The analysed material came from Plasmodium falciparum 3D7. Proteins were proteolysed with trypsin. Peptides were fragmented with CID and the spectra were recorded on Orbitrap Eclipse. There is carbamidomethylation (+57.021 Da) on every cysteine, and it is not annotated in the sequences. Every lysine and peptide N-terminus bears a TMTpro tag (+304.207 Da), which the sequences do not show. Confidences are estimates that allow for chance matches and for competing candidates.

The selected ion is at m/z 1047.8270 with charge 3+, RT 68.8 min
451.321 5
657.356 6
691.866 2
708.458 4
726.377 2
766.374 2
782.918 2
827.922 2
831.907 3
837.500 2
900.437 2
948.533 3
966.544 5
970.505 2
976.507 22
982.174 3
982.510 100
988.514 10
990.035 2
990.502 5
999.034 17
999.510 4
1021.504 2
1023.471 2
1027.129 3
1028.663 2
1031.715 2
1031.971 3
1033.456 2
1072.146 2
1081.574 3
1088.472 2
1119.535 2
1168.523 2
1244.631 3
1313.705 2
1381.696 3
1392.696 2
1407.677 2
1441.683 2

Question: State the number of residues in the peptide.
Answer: It has 18 residues.

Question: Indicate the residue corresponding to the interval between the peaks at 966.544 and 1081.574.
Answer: Taking the difference yields 115.030, in agreement with aspartate (D), residue mass 115.027.

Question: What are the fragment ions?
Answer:
451.32  y1
708.46  y4
837.50  y5
966.54  y6
1081.57  y7
1244.63  y8
1381.70  y9
766.37  b4
1313.71  b6
657.36  b6(2+)
1088.47  b12(2+)
948.53  y6-H2O
691.87  b7-H3PO4(2+)
831.91  b9-H3PO4(2+)
900.44  b10-H3PO4(2+)
1168.52  b14-H3PO4(2+)

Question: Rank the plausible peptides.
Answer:
* SMNEKDS(+79.97)S(+79.97)IHYDEEGTVK | 99%

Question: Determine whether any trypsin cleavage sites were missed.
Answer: Missed cleavage count: 1; located after K5.

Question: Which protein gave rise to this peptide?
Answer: Uncharacterized protein (PF3D7_1237900, Q8I544), residues 796 to 813.

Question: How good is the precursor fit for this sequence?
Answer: The mass error is -0.1 ppm, as the calculated m/z is 1047.8271.

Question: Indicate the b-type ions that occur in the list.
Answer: b4, b6 and b12.